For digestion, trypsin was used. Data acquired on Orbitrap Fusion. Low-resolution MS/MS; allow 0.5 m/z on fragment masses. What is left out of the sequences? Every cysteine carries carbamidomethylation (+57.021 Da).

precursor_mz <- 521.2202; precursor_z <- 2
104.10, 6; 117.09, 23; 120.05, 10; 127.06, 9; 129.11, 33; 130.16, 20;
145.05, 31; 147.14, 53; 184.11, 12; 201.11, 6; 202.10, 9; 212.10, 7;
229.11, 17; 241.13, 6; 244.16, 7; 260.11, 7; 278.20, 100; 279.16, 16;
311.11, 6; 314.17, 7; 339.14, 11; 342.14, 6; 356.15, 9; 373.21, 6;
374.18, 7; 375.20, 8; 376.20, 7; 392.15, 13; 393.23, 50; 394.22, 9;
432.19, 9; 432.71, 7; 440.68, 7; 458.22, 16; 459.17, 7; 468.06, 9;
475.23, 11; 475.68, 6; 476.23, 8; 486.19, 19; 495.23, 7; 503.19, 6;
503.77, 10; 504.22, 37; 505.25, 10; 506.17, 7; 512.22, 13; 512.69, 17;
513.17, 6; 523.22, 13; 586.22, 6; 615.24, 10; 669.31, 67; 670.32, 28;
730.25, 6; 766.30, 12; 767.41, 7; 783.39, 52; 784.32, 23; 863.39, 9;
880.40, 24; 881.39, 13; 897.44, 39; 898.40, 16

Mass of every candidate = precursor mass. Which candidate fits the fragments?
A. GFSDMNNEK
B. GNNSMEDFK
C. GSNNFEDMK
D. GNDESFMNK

C - GSNNFEDMK. The b and y ion matches total 4 for A, 4 for B, 9 for C and 3 for D.

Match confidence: 99%
Interpreted peaks:
104.10,immonium M
117.09,a2
120.05,immonium F
127.06,b2-H2O
129.11,y1-H2O
145.05,b2
147.14,y1
241.13,b3-H2O
260.11,y2-H2O
278.20,y2
356.15,b4-NH3
373.21,b4
375.20,y3-H2O
392.15,y6^2+
393.23,y3
394.22,y3 isotope
503.19,b5-NH3
512.22,precursor-H2O^2+
669.31,y5
670.32,y5 isotope
766.30,y6-NH3
767.41,y6-NH3 isotope
783.39,y6
784.32,y6 isotope
880.40,y7-NH3
881.39,y7-NH3 isotope
897.44,y7
898.40,y7 isotope